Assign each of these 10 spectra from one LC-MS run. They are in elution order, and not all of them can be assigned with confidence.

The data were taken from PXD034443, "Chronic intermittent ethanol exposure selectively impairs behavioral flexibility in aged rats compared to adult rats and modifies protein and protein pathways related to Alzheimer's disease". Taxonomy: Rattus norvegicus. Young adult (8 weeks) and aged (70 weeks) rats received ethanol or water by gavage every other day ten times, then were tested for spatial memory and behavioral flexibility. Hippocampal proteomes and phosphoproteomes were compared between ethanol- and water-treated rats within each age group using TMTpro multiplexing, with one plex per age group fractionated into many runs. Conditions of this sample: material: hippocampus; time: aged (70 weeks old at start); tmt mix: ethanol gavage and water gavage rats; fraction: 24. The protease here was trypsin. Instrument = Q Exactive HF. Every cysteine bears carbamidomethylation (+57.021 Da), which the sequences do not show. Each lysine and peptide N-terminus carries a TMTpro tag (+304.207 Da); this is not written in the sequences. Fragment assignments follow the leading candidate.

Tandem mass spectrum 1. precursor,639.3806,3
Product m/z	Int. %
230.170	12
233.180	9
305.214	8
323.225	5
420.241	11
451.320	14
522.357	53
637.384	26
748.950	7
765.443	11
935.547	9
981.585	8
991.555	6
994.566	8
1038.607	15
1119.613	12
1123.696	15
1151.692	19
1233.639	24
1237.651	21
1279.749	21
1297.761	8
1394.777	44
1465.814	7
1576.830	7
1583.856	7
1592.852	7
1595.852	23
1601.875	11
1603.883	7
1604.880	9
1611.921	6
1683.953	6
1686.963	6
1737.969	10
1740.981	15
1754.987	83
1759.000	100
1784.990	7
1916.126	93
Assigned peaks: 451.320: y1 +K, 522.357: y2 +A, 637.384: y3 +N(deam), 765.443: y4 +Q, 935.547: y6 +GI, 748.950: y8^2 +KE, 420.241: b1 +D, 981.585: b3 +KE, 1038.607: b4 +G, 1151.692: b5 +I, 1279.749: b6 +Q, 1394.777: b7 +N(deam), 1465.814: b8 +A, 1123.696: a5, 1916.126: p, 305.214: cleaved tag
Best candidate: DKEGIQN(deam)AK
Estimated confidence: confident
Modifications: deamidation on N7
Mass error: +0.2 ppm
Share of listed intensity explained: 47%
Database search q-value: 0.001

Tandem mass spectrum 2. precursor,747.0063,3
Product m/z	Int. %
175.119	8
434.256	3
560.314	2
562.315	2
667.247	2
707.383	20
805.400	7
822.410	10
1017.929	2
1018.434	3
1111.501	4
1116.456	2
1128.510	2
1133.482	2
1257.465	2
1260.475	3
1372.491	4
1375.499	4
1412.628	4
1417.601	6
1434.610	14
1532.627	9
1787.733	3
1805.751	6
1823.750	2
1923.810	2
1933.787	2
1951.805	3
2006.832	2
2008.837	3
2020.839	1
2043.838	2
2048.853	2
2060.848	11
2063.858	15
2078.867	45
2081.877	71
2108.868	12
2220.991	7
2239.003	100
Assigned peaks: 175.119: y1 +R, 560.314: y5, 707.383: y6 +F, 822.410: y7 +D, 1111.501: y10 +SSD, 1434.610: y13 +TAE(na), 1805.751: y16 +QQD, 434.256: b1 +E, 562.315: b2 +Q, 805.400: b4 +QD, 1128.510: b7 +TAE(na), 1417.601: b10 +SSD, 1532.627: b11 +D, 1823.750: b14 +FGS, 1951.805: b15 +Q, 1787.733: y16-H2O, 1933.787: b15-H2O, 1923.810: a15, 2239.003: p
Best candidate: EQQDTAESSDDFGSQLR plus a sodium ion in place of a proton (+21.982 Da), site not determined
Estimated confidence: probable

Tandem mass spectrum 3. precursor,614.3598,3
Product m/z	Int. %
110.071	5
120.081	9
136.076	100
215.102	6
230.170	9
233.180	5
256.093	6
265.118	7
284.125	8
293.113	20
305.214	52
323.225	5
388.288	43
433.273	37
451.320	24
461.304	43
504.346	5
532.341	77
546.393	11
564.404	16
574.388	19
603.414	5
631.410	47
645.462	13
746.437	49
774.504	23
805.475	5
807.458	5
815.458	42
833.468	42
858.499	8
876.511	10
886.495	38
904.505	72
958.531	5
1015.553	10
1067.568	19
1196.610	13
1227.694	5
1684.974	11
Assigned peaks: no ion series assigned
Best candidate: no reliable match

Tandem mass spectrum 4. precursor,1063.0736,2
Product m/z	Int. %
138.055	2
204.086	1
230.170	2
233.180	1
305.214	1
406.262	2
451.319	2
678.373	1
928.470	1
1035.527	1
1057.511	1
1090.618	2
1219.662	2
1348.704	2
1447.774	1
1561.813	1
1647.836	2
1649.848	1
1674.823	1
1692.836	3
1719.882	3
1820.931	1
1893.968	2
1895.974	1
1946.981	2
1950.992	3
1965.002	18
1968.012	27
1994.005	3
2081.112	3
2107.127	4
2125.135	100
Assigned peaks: 451.319: y1 +K, 1219.662: y8, 1348.704: y9 +E, 1447.774: y10 +V, 1561.813: y11 +N, 1719.882: y13 +AS, 406.262: b1 +T, 678.373: b4 +ASN, 1057.511: b7 +VEE(na), 1674.823: b13, 2125.135: p, 305.214: cleaved tag
Best candidate: TASNVEEAFINTAK with a sodium ion in place of a proton (+21.982 Da) (unlocalised)
Estimated confidence: possible

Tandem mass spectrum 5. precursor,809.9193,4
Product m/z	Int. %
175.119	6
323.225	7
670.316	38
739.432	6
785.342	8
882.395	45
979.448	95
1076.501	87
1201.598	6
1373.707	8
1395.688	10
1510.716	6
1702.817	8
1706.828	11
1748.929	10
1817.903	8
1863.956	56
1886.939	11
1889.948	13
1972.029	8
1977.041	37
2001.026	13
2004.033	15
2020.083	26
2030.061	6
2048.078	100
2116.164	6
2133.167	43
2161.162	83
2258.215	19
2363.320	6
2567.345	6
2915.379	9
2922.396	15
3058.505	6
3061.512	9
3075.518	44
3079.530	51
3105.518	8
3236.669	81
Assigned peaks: 175.119: y1 +R, 670.316: y6, 785.342: y7 +D, 882.395: y8 +P, 979.448: y9 +P, 1076.501: y10 +P, 1373.707: y13 +LAL, 1748.929: b11, 1863.956: b12 +D, 1977.041: b13 +L, 2048.078: b14 +A, 2161.162: b15 +L, 2258.215: b16 +P, 2567.345: b19 +PPD, 2030.061: b14-H2O, 2020.083: a14, 2133.167: a15, 3236.669: p
Best candidate: SSSTGNLLDKDDLALPPPDYGTSSR with a sodium ion in place of a proton (+21.982 Da); the site is not settled
Estimated confidence: possible

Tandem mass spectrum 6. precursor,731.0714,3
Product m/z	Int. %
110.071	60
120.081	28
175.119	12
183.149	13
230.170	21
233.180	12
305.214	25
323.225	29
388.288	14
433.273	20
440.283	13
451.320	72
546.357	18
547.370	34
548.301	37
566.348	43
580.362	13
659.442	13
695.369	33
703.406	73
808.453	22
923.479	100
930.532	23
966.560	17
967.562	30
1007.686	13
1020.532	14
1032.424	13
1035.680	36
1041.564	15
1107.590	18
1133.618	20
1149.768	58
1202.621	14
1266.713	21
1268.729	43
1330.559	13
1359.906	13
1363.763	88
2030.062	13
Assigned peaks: 451.320: y1 +K, 566.348: y2 +D, 703.406: y3 +H, 930.532: y5 +NL, 1268.729: y8 +PLQ, 433.273: b1 +Q, 548.301: b2 +N(deam), 695.369: b3 +F, 808.453: b4 +I, 923.479: b5 +D, 1020.532: b6 +P, 1133.618: b7 +L, 1041.564: y6-NH3, 110.071: imm(H), 120.081: imm(F), 305.214: cleaved tag
Best candidate: QN(deam)FIDPLQNLHDK
Estimated confidence: confident
Modifications: deamidation on N2
Mass error: -0.3 ppm
Share of listed intensity explained: 54%
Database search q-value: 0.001

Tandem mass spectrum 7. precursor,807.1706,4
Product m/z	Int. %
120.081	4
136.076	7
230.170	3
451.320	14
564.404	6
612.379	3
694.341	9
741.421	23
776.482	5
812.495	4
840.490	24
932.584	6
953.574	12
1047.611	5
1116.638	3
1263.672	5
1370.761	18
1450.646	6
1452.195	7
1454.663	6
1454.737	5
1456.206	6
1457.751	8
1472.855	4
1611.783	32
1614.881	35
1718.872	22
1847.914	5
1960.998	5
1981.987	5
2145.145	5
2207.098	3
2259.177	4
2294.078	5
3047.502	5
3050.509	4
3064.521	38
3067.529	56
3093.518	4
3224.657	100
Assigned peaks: 451.320: y1 +K, 776.482: y4 +PEV, 932.584: y5 +R, 1047.611: y6 +D, 1370.761: y9 +PPE, 1614.881: y11 +PF, 1611.783: b12, 2294.078: b18, 120.081: imm(F), 136.076: imm(Y)
Best candidate: STEATLSFGYLDPFPPEDRPEVK + a sodium ion in place of a proton (+21.982 Da) (site open)
Estimated confidence: possible

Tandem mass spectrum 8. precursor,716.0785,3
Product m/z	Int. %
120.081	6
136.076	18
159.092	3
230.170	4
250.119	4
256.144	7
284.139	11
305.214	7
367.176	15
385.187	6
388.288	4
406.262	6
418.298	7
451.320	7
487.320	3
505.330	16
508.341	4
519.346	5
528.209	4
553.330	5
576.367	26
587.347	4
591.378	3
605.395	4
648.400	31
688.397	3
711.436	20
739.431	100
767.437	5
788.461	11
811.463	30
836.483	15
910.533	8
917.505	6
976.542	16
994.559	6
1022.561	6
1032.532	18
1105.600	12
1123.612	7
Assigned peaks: 451.320: y1 +K, 508.341: y2 +G, 591.378: y3 +T(-h2o), 648.400: y4 +G, 811.463: y5 +Y, 910.533: y6 +V, 406.262: b1 +T, 519.346: b2 +I, 576.367: b3 +G, 739.431: b4 +Y, 836.483: b5 +P, 1022.561: b6 +W, 1123.612: b7 +T, 1105.600: b7-H2O, 711.436: a4, 256.144: internal-PW-CO, 284.139: internal-PW, 367.176: internal-PWT-H2O, 385.187: internal-PWT, 136.076: imm(Y), 159.092: imm(W), 305.214: cleaved tag
Best candidate: TIGYPWTLVYGT(-h2o)GK
Estimated confidence: probable
Modifications: dehydration on T12
Mass error: +0.8 ppm
Share of listed intensity explained: 73%
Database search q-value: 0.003

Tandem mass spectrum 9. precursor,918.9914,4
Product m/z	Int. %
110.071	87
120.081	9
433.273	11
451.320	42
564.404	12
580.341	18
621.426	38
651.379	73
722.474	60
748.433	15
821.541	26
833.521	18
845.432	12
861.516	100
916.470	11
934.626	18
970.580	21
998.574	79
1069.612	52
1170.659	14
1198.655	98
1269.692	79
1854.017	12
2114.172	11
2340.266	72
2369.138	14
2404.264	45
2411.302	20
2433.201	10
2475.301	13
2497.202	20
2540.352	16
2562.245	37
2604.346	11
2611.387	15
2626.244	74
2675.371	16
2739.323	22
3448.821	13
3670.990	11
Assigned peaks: 451.320: y1 +K, 564.404: y2 +I, 621.426: y3 +G, 722.474: y4 +T, 821.541: y5 +V, 934.626: y6 +L, 2404.264: y18, 2475.301: y19 +A, 2604.346: y20 +E, 2675.371: y21 +A, 433.273: b1 +Q, 580.341: b2 +F, 651.379: b3 +A, 748.433: b4 +P, 861.516: b5 +I, 998.574: b6 +H, 1069.612: b7 +A, 1198.655: b8 +E, 1269.692: b9 +A, 2369.138: b18, 2497.202: b19 +Q, 2626.244: b20 +E, 2739.323: b21 +I, 1854.017: y14-CH4SO, 2114.172: y16-CH4SO, 2340.266: y18-CH4SO, 2411.302: y19-CH4SO, 2540.352: y20-CH4SO, 2611.387: y21-CH4SO, 2433.201: b19-CH4SO, 2562.245: b20-CH4SO, 833.521: a5, 970.580: a6, 1170.659: a8, 110.071: imm(H), 120.081: imm(F)
Best candidate: QFAPIHAEAPEFIEM(ox)SVEQEILVTGIK and a sodium ion in place of a proton (+21.982 Da), position not fixed by the fragments
Estimated confidence: likely
Other contenders: QFAPIHAEAP(ox)EFIEMSVEQEILVTGIK with a sodium ion in place of a proton (+21.982 Da); the site is not settled (unlikely)
These differ only in where the modification sits.

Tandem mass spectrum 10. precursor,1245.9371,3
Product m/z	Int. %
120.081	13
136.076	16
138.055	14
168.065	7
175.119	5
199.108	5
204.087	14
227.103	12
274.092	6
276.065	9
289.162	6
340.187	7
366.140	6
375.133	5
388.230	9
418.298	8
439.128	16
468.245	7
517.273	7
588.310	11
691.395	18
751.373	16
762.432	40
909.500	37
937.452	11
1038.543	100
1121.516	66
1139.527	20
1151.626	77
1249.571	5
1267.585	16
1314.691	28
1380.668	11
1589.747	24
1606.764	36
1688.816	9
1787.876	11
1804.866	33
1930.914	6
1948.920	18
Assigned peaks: 175.119: y1 +R, 289.162: y2 +N, 388.230: y3 +V, 517.273: y4 +E, 588.310: y5 +A, 751.373: y6 +Y, 937.452: y7 +W, 1139.527: y8 +W(ox), 1267.585: y9 +Q, 1380.668: y10 +I, 1606.764: y12 +PE, 1804.866: y14 +PT, 1948.920: y16 +GS, 418.298: b1 +L, 691.395: b4 +TGD, 762.432: b5 +A, 909.500: b6 +F, 1038.543: b7 +E, 1151.626: b8 +L, 1314.691: b9 +Y, 1589.747: b11 +CD, 1688.816: b12 +V, 1787.876: b13 +V, 1121.516: y8-H2O, 1249.571: y9-H2O, 1930.914: y16-H2O, 199.108: internal-PT, 227.103: internal-PE, 276.065: internal-CD, 340.187: internal-PEI, 375.133: internal-CDV, 439.128: internal-YCD, 468.245: internal-PEIQ, 120.081: imm(F), 136.076: imm(Y)
Best candidate: LTGDAFELYCDVVGSPTPEIQW(ox)WYAEVNR
Estimated confidence: likely